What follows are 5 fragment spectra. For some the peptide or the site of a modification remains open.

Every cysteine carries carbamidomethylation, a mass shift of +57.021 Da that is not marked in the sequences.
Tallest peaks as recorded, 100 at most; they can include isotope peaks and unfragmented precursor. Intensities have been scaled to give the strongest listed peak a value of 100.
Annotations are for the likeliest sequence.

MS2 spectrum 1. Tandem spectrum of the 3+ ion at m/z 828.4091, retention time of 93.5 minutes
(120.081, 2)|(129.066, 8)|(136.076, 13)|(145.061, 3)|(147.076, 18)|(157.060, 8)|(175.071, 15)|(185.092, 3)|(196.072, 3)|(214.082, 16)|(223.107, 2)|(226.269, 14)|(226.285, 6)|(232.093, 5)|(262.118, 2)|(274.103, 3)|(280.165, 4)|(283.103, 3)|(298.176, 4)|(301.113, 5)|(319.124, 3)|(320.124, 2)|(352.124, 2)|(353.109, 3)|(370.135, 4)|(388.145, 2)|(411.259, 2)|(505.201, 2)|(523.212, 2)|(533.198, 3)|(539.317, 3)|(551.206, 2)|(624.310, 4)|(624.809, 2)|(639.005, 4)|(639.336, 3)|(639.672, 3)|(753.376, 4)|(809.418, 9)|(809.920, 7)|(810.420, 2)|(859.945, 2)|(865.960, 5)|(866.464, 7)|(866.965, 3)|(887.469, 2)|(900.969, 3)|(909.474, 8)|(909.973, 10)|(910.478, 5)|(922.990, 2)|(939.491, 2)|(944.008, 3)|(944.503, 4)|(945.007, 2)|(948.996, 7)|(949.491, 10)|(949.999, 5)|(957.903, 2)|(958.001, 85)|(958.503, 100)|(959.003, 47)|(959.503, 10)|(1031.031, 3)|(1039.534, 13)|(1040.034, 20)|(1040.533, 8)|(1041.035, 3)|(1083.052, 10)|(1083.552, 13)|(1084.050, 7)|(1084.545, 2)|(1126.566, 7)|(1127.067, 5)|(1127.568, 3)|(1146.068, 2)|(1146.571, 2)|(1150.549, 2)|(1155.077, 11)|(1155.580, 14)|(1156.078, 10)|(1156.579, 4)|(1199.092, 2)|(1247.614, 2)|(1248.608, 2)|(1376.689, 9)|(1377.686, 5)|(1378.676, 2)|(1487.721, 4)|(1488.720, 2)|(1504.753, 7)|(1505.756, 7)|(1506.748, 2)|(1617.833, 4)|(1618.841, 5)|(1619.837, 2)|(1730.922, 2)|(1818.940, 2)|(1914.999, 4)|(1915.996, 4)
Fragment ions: y(6) (624.310) | y(22)++ (1083.052) | y(23)++ +S (1126.566) | y(24)++ +G (1155.077) | b(2) +SS (175.071) | b(3) +G (232.093) | b(4) +S (319.124) | y(24)-H2O++ (1146.068) | b(2)-H2O (157.060) | b(3)-H2O (214.082) | b(4)-H2O (301.113) | a(2) (147.076) | immonium F (120.081) | immonium Y (136.076) | y(22)++ isotope (1083.552) | y(22)++ 2nd isotope (1084.050) | y(22)++ 3rd isotope (1084.545) | y(23)++ isotope (1127.067) | y(23)++ 2nd isotope (1127.568) | y(24)-H2O++ isotope (1146.571) | y(24)++ isotope (1155.580) | y(24)++ 2nd isotope (1156.078) | y(24)++ 3rd isotope (1156.579)
Putative IDs: {"SSGSNLAVVGYADGSVQVAPGSAFSR": "outside chance"}
Neutral mass: 2482.205 Da

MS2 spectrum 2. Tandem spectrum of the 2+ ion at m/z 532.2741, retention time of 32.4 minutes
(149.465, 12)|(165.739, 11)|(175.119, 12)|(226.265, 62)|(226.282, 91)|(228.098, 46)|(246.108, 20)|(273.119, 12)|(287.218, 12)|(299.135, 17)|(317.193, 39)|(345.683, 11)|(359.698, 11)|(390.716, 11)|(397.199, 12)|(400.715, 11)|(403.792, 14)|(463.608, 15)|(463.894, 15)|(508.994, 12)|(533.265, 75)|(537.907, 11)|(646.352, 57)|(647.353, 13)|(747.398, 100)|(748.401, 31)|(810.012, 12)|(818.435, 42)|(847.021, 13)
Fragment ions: no assignments
Putative IDs: unassigned
Neutral mass: 1062.534 Da

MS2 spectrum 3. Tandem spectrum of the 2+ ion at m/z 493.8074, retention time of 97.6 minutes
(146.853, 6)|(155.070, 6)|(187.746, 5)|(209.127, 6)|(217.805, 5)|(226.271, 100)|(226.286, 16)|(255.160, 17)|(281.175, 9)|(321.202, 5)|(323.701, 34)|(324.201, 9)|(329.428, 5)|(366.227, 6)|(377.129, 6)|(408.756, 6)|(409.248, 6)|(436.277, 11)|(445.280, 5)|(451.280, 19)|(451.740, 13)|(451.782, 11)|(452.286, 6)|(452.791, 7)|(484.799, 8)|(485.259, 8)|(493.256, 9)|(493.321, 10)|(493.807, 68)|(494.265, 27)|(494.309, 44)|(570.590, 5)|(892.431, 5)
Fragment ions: no assignments
Putative IDs: not identified
Neutral mass: 985.600 Da

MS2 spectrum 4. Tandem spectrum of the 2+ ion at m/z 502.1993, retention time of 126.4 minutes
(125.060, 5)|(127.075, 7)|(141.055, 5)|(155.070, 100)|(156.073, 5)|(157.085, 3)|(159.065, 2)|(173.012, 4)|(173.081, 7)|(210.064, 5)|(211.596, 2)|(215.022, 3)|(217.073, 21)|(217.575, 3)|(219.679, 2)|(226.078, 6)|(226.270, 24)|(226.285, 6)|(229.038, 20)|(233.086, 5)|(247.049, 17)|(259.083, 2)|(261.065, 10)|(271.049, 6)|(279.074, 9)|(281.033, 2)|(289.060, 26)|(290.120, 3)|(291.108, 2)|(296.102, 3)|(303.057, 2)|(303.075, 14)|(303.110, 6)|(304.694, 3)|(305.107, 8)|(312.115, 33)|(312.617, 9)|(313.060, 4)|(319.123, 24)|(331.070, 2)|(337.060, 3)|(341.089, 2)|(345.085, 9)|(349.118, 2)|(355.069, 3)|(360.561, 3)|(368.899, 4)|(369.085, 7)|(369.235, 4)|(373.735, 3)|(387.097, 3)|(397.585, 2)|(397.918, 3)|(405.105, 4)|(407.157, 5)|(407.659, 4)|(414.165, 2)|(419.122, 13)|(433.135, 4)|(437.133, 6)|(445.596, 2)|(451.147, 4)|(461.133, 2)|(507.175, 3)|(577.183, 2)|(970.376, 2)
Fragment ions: no assignments
Putative IDs: no reliable match
Neutral mass: 1002.384 Da

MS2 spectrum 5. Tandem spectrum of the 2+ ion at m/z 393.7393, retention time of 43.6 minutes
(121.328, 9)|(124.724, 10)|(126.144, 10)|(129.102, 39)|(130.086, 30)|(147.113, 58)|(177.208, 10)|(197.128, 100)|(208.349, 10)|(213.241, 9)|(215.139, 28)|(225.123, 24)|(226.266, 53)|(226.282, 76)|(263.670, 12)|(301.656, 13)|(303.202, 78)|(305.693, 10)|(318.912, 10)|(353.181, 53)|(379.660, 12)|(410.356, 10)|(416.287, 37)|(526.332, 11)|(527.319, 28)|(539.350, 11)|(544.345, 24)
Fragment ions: no assignments
Putative IDs: none found
Neutral mass: 785.464 Da

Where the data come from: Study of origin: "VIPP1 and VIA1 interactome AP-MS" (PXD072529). Organisms in this study: Synechocystis sp. PCC 6803 and Chlamydomonas reinhardtii. Digitonin lysis, anti-VIPP1 (Protein A Dynabeads) or anti-FLAG M2 immunoprecipitation, SDS-PAGE, in-gel reduction, alkylation and trypsin digestion; nano-LC C18 with Orbitrap Exploris 480 FAIMS DDA or Orbitrap Astral DIA. Experimental condition: extract: co-immunoprecipitation eluate, in-gel trypsin digest. Proteins were subjected to digestion with trypsin. Ion dissociation was performed by HCD.